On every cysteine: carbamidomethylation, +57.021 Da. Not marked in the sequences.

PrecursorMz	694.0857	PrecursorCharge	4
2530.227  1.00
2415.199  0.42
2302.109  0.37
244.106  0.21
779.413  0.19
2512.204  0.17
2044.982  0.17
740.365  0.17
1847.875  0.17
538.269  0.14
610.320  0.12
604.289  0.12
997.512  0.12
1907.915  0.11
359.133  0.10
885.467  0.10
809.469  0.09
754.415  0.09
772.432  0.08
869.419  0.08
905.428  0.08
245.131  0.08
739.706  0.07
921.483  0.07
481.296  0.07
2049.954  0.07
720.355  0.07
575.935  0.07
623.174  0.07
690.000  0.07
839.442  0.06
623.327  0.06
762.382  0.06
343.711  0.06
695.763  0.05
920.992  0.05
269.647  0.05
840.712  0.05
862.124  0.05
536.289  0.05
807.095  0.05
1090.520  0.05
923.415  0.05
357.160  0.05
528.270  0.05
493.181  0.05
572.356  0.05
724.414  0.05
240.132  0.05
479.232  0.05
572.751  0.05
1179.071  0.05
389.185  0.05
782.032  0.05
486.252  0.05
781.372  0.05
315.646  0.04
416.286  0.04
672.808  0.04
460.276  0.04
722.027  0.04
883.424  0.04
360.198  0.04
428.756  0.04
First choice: GWDISGLHVEVFSSFDKETTPHER
Estimated confidence: fairly high, 90%
Modifications: none
Molecular formula: C124H181N33O40
Calculated monoisotopic mass: 2772.3144 Da
Precursor error: -0.2 ppm
Share of listed intensity explained: 48%
Backbone bonds with an ion: 9 of 23
Protein: OsmC-related redox protein (CCNA_03093, A0A0H3CDX4)
Residues: 72-95
Fragment annotation: 244.106 = b2+; 359.133 = b3+; 538.269 = y4+; 740.365 = y6+; 869.419 = y7+; 997.512 = y8+; 1907.915 = y16+; 2044.982 = y17+; 2302.109 = y20+; 2415.199 = y21+; 2512.204 = y22-H2O+; 2530.227 = y22+

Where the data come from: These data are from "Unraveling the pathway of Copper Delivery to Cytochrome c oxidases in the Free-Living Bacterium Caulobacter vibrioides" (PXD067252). The sample was prepared from Caulobacter vibrioides NA1000. Conditions of this sample: strain: NA1000; material: whole cells. Peptides were generated by digestion with trypsin. For these measurements the instrument was timsTOF Pro.